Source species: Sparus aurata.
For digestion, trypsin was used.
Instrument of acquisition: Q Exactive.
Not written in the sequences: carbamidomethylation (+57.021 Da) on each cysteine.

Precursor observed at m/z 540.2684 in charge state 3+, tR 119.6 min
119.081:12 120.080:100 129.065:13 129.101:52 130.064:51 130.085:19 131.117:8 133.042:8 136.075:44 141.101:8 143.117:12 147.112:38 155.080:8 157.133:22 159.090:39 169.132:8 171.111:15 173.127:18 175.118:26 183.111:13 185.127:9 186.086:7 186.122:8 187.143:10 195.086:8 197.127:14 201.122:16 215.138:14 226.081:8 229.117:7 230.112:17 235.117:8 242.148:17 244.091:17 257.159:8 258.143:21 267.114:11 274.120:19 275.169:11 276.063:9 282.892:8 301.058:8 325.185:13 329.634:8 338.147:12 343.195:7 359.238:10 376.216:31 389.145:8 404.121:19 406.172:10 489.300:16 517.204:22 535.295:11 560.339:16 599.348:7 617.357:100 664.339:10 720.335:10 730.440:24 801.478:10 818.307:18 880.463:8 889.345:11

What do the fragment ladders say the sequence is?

The neutral mass is 1617.783 Da for the 3+ precursor at m/z 540.2684.

Series: y; read from: C-terminus; start: water plus a proton (19.018):
y1 147.112: +128.094 = K
y2 275.169: +128.057 = Q
y3 376.216: +101.047 = T
y4 489.300: +113.084 = L/I
y5 560.339: +71.039 = A
y6 617.357: +57.018 = G
y7 730.440: +113.083 = L/I
y8 801.478: +71.038 = A
Last y -> MH+ (whole peptide): 817.31 = a stretch that the mass alone does not identify

From the N-terminus, the b series, with one proton (1.007) as its origin:
b2 274.120: +273.113 = perhaps C(+57.02) + L/I, or S + W (order unknown)
b3 389.145: +115.025 = D
b4 517.204: +128.059 = Q
b6 818.307: +301.103 = perhaps D + W (order unknown)
b7 889.345: +71.038 = A

Reading, N- to C-terminus: (273.113 Da)DQ(301.103 Da)ALGALTQK (unresolved stretches are given as masses). Mass does not tell L from I, so L stands for either.

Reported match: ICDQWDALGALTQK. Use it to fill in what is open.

273.113: IC(cam), 273.115 by calculation
301.103: WD, 301.106 by calculation
The whole peptide comes to 1617.782 Da, against 1617.783 measured.

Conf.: confident, 99%
Assignments: y1 147.112, y2 275.169, y3 376.216, y4 489.300, y5 560.339, y6 617.357, y7 730.440, y8 801.478, b2 274.120, b3 389.145, b4 517.204, b6 818.307, b7 889.345, y1-H2O 129.101, y1-NH3 130.085, y2-H2O 257.159, y2-NH3 258.143, y6-H2O 599.348, ALG internal 242.148, LTQ-H2O internal 325.185, LTQ internal 343.195, CDQ internal 404.121, imm. C(cam) 133.042, imm. W 159.090